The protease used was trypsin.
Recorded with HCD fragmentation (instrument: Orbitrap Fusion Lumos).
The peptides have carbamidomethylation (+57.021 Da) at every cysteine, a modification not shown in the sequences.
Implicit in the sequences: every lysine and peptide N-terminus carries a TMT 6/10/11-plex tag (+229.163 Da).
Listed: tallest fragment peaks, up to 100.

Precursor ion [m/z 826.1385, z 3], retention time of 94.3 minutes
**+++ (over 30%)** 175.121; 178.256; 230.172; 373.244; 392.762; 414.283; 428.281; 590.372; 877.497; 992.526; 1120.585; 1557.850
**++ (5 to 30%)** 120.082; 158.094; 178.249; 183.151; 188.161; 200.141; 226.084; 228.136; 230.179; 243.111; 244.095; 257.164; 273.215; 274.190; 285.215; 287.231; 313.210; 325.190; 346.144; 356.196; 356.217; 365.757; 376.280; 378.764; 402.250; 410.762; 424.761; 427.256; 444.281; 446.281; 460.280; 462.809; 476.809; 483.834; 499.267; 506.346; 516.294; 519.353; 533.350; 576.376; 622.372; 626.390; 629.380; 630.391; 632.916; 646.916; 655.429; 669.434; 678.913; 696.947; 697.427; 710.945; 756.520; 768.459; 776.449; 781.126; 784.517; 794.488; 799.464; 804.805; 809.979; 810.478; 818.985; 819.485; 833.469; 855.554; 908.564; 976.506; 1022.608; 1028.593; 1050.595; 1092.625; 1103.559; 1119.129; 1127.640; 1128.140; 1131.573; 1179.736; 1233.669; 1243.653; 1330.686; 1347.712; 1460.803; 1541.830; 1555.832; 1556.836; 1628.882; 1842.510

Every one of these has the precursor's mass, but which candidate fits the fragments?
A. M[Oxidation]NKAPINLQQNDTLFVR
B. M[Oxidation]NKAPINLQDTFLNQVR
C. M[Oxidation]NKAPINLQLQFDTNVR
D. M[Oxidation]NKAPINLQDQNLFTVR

Candidate B: M[Oxidation]NKAPINLQDTFLNQVR.

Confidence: 0.99
Interpreted peaks:
175.12,y1+
274.19,y2+
402.25,y3+
516.29,y4+
629.38,y5+
776.45,y6+
877.50,y7+
992.53,y8+
1120.59,y9+
1233.67,y10+
1347.71,y11+
1460.80,y12+
1557.85,y13+
1628.88,y14+
1050.60,y16++
424.76,b3++
460.28,b4++
622.37,b7++
678.91,b8++
158.09,y1-NH3+
257.16,y2-NH3+
499.27,y4-NH3+
1103.56,y9-NH3+
1330.69,y11-NH3+
427.26,b2-CH4SO+
784.52,b3-CH4SO+
855.55,b4-CH4SO+
1179.74,b7-CH4SO+
804.81,precursor-CH4SO+++
325.19,PIN internal
356.20,NLQ internal
120.08,imm. F
230.17,cleaved tag